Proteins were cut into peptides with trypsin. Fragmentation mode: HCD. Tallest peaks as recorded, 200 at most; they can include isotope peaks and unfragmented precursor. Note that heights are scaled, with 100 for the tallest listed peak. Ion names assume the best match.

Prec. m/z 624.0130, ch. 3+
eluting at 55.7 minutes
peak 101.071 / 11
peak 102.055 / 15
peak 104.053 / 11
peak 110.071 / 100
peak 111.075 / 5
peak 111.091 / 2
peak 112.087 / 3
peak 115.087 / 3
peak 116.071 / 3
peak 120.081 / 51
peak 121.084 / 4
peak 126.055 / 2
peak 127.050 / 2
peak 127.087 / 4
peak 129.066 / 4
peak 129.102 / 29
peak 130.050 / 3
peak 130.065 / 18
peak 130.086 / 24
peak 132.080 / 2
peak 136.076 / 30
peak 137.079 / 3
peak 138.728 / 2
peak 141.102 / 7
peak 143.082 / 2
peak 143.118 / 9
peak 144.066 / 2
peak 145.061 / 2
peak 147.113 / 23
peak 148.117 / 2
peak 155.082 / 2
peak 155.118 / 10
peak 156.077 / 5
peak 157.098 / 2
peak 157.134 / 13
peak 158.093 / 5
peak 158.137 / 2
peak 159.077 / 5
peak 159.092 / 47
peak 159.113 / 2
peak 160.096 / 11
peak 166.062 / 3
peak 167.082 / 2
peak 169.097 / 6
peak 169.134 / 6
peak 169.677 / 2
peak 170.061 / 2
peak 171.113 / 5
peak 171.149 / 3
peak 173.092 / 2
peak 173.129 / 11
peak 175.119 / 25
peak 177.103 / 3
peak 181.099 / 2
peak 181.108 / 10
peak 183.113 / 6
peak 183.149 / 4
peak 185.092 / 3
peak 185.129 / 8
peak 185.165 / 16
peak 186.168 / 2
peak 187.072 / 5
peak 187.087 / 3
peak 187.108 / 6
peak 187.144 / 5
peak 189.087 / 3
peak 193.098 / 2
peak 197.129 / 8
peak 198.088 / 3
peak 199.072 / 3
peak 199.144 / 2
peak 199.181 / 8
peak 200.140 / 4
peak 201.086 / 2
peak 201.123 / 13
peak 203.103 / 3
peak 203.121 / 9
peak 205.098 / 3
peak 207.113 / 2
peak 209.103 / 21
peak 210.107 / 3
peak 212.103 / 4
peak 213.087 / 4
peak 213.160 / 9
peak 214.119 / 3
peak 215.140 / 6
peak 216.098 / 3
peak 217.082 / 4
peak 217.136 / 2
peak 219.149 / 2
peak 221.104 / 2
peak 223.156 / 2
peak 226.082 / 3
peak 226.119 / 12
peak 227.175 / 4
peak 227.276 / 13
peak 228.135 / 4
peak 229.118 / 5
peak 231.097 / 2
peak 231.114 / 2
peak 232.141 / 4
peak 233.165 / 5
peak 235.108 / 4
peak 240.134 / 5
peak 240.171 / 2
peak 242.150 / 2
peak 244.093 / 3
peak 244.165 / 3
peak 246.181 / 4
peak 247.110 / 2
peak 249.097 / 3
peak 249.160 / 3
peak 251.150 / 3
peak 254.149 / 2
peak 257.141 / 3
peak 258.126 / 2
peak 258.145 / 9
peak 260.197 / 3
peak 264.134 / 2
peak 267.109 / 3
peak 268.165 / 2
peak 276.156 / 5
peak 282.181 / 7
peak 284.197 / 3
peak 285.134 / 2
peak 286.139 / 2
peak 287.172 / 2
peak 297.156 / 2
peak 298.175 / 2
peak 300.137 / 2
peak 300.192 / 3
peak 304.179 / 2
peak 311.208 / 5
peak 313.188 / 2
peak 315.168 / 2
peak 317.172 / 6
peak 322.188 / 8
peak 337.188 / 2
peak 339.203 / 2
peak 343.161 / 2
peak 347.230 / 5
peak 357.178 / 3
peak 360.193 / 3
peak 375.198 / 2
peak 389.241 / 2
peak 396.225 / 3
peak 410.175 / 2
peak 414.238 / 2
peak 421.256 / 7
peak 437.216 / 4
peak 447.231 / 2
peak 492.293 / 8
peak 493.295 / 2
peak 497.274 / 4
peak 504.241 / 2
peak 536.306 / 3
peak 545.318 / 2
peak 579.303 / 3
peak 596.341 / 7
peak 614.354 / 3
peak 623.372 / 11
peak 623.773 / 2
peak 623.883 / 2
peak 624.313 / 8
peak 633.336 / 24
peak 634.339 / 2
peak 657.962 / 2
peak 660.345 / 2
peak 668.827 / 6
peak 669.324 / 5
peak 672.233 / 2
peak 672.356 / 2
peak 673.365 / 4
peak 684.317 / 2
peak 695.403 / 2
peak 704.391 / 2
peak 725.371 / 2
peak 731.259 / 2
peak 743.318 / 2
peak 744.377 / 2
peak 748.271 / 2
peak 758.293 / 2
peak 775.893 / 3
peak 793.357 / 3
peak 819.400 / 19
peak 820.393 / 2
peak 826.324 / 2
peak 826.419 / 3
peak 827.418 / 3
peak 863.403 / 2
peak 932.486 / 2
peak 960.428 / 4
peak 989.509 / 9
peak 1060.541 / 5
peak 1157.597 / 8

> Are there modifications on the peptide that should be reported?
No, none.

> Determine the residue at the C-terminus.
Residue: arginine (R).

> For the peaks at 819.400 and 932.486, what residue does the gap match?
The residue matching the gap of 113.086 is leucine or isoleucine (L/I), residue mass 113.084.

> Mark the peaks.
175.12	y1
437.22	y3
633.34	y5
317.17	y5²⁺
819.40	y7
932.49	y8
989.51	y9
1060.54	y10
1157.60	y11
579.30	y11²⁺
201.12	b2
300.19	b3
614.35	b7
158.09	y1-NH3
183.11	b2-H2O
282.18	b3-H2O
596.34	b7-H2O
695.40	b8-H2O
173.13	a2
198.09	internal ASG-H2O
216.10	internal ASG
226.12	internal PAG
228.14	internal GLG
240.13	internal VAS-H2O
242.15	internal AGL
254.15	internal GVP
258.15	internal VAS
268.17	internal VPA
315.17	internal VASG
339.20	internal PAGL
357.18	internal GLGE
396.23	internal PAGLG
102.06	imm(E)
112.09	imm(R-NH3)
120.08	imm(F)
121.08	imm(F) M+1
634.34	y5 M+1

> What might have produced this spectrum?
1. VTVVASGVPAGLGEPVFDR, 90%